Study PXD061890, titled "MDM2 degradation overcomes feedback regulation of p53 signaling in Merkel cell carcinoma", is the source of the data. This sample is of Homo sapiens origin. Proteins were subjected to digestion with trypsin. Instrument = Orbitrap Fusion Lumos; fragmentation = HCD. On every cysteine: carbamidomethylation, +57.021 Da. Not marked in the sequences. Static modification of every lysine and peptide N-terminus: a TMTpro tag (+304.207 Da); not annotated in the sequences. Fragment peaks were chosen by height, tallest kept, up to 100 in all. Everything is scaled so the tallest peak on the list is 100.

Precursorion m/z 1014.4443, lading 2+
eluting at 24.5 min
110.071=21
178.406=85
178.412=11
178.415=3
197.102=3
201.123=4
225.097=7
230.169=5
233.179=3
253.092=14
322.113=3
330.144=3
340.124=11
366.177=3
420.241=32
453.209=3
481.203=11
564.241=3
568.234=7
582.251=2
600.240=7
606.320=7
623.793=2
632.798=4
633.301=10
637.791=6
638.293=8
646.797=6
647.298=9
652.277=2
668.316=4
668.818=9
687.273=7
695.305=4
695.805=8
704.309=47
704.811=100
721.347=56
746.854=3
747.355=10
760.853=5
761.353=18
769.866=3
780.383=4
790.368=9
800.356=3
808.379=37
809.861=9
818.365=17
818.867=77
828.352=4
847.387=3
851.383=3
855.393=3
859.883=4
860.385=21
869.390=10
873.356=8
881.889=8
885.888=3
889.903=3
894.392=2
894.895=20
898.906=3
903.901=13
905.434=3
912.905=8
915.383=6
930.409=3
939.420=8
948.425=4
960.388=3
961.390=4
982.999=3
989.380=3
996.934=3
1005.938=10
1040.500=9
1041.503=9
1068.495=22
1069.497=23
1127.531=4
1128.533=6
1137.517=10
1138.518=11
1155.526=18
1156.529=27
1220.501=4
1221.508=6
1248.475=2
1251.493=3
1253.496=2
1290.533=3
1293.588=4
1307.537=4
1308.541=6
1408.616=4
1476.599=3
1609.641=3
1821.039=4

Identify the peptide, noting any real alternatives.
DWDSPYSHDLDTSAD
Reliability: 0.99
Competing matches: none in contention

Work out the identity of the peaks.
  873.356 y8
  960.388 y9
  1220.501 y11
  1307.537 y12
  420.241 b1
  606.320 b2
  721.347 b3
  808.379 b4
  905.434 b5
  1068.495 b6
  1155.526 b7
  646.797 b8++
  704.309 b9++
  760.853 b10++
  818.365 b11++
  790.368 b4-H2O
  1137.517 b7-H2O
  637.791 b8-H2O++
  695.305 b9-H2O++
  859.883 b12-H2O++
  780.383 a4
  1040.500 a6
  1127.531 a7
  1005.938 p-NH3++
  322.113 int SHD-H2O
  340.124 int SHD
  366.177 int HDL
  453.209 int SHDL
  481.203 int HDLD
  600.240 int PYSHD
  110.071 H immonium
  638.293 b8-H2O++ iso1
  647.298 b8++ iso1
  961.390 y9 iso1
  1041.503 a6 iso1
  1069.497 b6 iso1
  1138.518 b7-H2O iso1
  1221.508 y11 iso1

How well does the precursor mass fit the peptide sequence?
Calculated m/z: 1014.4431; error: +1.2 ppm.

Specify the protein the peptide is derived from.
5'-3' exonuclease PLD3 (PLD3, Q8IV08), residues 467 to 481.

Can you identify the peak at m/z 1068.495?
m/z 1068.495: b6, the first 6 residues (DWDSPY), charge 1+.

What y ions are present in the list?
y8, y9, y11 and y12.